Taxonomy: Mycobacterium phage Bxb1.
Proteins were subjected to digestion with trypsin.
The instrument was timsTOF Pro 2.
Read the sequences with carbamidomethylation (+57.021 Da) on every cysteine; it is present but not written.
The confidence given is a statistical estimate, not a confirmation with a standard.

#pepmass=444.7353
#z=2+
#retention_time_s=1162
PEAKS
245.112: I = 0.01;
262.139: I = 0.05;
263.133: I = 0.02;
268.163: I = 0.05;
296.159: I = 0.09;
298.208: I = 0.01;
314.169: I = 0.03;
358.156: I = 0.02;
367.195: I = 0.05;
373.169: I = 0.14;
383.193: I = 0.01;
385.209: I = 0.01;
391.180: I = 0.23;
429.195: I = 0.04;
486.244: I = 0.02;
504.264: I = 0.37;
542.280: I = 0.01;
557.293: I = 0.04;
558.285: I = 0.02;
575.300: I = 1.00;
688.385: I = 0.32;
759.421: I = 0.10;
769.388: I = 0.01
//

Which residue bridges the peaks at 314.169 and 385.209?
Measured gap 71.040 versus residue mass 71.037: a match to alanine (A).

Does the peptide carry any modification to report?
No modifications to list.

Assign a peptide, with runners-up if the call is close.
EAIALEDK
Probability correct: 0.99

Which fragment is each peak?
245.112  y2-17
262.139  y2
296.159  b3-18
298.208  int(IAL)
314.169  b3
367.195  b4-18
373.169  y3-18
385.209  b4
391.180  y3
429.195  int(ALED)
504.264  y4
557.293  y5-18
575.300  y5
688.385  y6
759.421  y7